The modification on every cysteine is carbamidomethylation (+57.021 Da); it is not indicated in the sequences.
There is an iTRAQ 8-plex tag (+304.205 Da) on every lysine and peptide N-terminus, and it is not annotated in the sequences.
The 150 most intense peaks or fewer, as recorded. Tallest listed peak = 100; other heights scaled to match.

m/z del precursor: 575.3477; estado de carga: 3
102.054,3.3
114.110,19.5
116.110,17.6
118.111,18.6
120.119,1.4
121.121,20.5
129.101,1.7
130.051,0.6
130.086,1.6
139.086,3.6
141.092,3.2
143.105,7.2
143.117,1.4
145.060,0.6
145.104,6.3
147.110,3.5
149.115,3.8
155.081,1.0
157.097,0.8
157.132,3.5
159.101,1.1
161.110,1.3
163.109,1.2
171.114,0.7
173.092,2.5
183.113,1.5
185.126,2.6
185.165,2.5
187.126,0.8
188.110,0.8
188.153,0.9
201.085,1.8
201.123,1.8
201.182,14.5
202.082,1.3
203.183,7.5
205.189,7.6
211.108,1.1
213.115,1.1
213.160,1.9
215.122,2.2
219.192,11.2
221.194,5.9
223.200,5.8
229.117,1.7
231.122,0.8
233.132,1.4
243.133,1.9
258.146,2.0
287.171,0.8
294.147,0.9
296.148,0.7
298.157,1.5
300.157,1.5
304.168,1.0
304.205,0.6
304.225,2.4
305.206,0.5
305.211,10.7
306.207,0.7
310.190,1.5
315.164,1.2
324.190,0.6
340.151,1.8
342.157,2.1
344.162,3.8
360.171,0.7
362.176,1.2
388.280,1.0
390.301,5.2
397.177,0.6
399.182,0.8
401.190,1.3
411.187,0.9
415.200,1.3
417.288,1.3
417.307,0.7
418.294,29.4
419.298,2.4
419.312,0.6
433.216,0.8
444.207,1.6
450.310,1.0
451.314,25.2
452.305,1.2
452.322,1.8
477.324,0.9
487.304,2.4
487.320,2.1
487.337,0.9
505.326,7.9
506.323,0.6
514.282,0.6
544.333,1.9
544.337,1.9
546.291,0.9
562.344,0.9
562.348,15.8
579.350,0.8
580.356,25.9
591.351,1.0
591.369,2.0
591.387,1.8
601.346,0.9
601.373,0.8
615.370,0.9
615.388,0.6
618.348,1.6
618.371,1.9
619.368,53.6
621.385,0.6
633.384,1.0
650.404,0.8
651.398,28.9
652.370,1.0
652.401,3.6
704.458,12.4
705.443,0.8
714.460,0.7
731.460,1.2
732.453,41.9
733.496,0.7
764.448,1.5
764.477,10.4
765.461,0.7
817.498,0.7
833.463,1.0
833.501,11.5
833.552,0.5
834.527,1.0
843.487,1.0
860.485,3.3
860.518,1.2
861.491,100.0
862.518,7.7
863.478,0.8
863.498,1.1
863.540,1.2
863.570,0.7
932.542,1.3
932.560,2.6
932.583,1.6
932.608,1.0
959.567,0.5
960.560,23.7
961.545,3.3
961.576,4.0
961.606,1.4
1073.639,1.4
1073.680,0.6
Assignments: 451.314 (y1+), 580.356 (y2+), 651.398 (y3+), 764.477 (y4+), 863.540 (y5+), 418.294 (b1+), 505.326 (b2+), 562.348 (b3+), 619.368 (b4+), 732.453 (b5+), 861.491 (b6+), 960.560 (b7+), 1073.639 (b8+), 633.384 (y3-H2O+), 544.333 (y7-H2O++), 487.320 (b2-H2O+), 544.337 (b3-H2O+), 843.487 (b6-H2O+), 390.301 (a1+), 477.324 (a2+), 591.369 (a4+), 704.458 (a5+), 833.501 (a6+), 932.560 (a7+), 862.518 (p++), 145.060 (int(SG)), 157.132 (int(LA-CO)), 173.092 (int(AE-CO)), 185.126 (int(LA)), 185.165 (int(VL-CO)), 201.085 (int(AE)), 201.123 (int(EV-CO)), 202.082 (int(SGG)), 211.108 (int(EV-H2O)), 213.160 (int(VL)), 229.117 (int(EV)), 243.133 (int(LE)), 315.164 (int(SGGL)), 102.054 (imm E), 305.211 (whole tag), 114.110 (reporter ion), 116.110 (reporter ion), 118.111 (reporter ion), 120.119 (reporter ion), 121.121 (reporter ion), 419.298 (b1+ 13C), 652.401 (y3+ 13C)
Suggested sequence: ISGGLEVLAEK
Certainty: 0.99
Alternatives: none close
Mods: only the fixed ones | Formula: C63[13C]14H134N18[15N]2O23 | Bond coverage: 10 of 10 | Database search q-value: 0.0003 | Order not fixed by the main ion series: none

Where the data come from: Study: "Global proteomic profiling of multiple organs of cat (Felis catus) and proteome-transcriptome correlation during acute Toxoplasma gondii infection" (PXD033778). Biological source: Felis catus. Sample details: time: 7 days post-infection. The enzyme used for digestion was trypsin. The instrument was TripleTOF 5600.